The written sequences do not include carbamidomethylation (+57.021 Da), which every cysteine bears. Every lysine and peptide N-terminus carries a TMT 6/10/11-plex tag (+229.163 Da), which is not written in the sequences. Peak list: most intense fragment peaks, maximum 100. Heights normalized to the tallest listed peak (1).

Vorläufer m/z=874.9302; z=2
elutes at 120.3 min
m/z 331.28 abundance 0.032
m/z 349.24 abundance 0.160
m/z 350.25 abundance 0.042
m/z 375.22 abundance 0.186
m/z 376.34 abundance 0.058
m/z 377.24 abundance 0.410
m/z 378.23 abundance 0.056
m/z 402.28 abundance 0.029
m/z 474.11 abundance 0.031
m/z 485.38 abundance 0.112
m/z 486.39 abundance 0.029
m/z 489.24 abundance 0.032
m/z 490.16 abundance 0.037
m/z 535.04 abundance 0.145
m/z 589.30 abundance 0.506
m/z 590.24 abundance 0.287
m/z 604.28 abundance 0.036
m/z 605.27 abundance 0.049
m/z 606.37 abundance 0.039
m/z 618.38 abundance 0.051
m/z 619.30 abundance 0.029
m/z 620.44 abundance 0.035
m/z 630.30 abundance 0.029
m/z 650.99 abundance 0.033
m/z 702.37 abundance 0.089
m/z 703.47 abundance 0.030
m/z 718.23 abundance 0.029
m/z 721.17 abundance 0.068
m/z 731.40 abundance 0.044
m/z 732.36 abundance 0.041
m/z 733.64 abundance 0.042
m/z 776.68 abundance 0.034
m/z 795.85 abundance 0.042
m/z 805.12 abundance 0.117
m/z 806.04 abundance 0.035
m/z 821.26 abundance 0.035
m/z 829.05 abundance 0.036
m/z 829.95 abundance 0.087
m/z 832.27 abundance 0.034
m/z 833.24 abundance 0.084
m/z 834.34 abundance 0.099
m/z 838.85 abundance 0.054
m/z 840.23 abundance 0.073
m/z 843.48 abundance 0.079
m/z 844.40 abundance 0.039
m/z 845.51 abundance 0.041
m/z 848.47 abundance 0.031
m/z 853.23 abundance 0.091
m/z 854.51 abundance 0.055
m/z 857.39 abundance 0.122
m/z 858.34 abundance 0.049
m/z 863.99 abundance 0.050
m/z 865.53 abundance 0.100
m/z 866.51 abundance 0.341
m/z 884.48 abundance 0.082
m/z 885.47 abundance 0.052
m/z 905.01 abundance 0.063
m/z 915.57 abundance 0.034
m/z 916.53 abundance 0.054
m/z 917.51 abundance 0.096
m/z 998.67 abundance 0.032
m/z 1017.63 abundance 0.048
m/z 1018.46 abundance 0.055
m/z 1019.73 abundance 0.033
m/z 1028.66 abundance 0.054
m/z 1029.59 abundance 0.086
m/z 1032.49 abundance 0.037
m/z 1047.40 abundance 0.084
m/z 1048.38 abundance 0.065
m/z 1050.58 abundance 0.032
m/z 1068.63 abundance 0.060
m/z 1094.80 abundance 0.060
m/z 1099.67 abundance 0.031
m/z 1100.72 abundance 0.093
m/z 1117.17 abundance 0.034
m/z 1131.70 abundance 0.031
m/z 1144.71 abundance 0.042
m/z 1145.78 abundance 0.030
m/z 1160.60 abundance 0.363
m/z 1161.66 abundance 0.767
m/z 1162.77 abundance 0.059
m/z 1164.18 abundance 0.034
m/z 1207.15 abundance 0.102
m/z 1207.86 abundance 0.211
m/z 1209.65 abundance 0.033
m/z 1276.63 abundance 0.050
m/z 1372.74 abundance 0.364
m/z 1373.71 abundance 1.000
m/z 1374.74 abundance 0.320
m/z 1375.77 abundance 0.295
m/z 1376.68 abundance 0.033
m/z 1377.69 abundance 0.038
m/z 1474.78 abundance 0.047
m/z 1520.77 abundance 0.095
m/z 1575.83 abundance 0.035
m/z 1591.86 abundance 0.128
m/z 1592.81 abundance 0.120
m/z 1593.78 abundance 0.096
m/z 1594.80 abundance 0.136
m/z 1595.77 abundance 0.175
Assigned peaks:
- 589.30: b3
- 377.24: b1
- 1372.74: y11
- 1160.60: y9
- 375.22: y3
- 349.24: a1
- 865.53: b5
- 702.37: b4
- 1029.59: y8-18
- 1047.40: y8
- 884.48: y7
- 1048.38: y8 iso1
- 376.34: y3 iso1
- 378.23: b1 iso1
- 1028.66: b6
- 885.47: y7 iso1
- 490.16: y4
- 848.47: b5-17
- 1099.67: b7
Proposed sequence: FPN[Deamidated]LYYACDVTR
How sure: 99%
Other contenders: none
PTMs: deamidation on N3 | Monoisotopic mass: 1747.8442 Da | Precursor error: +0.9 ppm | Share of listed intensity explained: 27% | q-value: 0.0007 | Precursor neutral mass: 1747.846 Da

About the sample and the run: The sample derives from Paratrimastix pyriformis. Sample details: material: cells; tmt channels: differential centrifugation subcellular fractions (LOPIT). Proteolysis: trypsin. Note that the data were acquired on Orbitrap Fusion with CID fragmentation. Fragment m/z values are accurate only to about 0.5.